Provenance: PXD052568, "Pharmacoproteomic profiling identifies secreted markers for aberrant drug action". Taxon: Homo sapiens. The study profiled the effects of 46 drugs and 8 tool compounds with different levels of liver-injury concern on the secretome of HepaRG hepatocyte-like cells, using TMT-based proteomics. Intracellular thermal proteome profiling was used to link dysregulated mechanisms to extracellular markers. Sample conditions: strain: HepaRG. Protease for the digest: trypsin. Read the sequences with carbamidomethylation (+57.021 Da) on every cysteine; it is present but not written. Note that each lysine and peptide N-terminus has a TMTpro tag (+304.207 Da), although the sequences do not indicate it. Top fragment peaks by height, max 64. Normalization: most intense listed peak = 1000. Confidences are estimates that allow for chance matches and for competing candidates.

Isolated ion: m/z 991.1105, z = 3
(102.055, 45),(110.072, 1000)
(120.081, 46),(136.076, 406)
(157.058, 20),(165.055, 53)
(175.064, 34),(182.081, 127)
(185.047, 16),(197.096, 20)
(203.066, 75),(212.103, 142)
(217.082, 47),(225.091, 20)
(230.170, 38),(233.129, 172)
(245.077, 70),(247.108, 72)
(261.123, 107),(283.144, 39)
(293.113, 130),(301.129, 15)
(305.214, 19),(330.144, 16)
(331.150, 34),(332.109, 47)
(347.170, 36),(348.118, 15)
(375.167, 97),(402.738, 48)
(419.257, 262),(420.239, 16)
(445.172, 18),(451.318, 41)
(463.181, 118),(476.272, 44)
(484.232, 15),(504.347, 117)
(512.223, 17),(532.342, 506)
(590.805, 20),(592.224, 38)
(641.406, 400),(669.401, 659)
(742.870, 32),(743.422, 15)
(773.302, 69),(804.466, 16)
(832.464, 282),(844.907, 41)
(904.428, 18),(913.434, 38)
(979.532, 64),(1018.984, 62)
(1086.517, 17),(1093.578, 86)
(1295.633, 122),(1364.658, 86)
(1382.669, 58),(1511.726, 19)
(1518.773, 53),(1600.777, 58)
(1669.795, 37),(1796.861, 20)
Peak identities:
182.08 y1 +Y
773.30 y6
419.26 b1 +N
532.34 b2 +L
669.40 b3 +H
832.46 b4 +Y
979.53 b5 +F
1093.58 b6 +N
590.81 b7(2+) +S
1295.63 b8 +D
1382.67 b9 +S
1600.78 b11 +FA
293.11 y2-H2O
1364.66 b9-H2O
1511.73 b10-H2O
1669.80 b12-H2O
904.43 b13-NH3(2+)
504.35 a2
641.41 a3
804.47 a4
203.07 int(SD)
212.10 int(PN)
217.08 int(DE-CO)
233.13 int(YP-CO)
245.08 int(DE)
261.12 int(YP)
301.13 int(HY)
332.11 int(SDE)
375.17 int(PNY)
463.18 int(PYSD)
512.22 int(HPNY)
592.22 int(PYSDE)
102.06 imm(E)
110.07 imm(H)
120.08 imm(F)
136.08 imm(Y)
305.21 intact tag
Peptide matches:
#1 NLHYFNSDSFASHPNYPYSDEY (0.99)
Mods: only the fixed ones
Calculated mass: 2970.3058 Da
Intensity explained: 87%
Protein's organism: Homo sapiens
Observed mass: 2970.310 Da
Order taken from the database: F10-A11, S12-Y16, P17-E21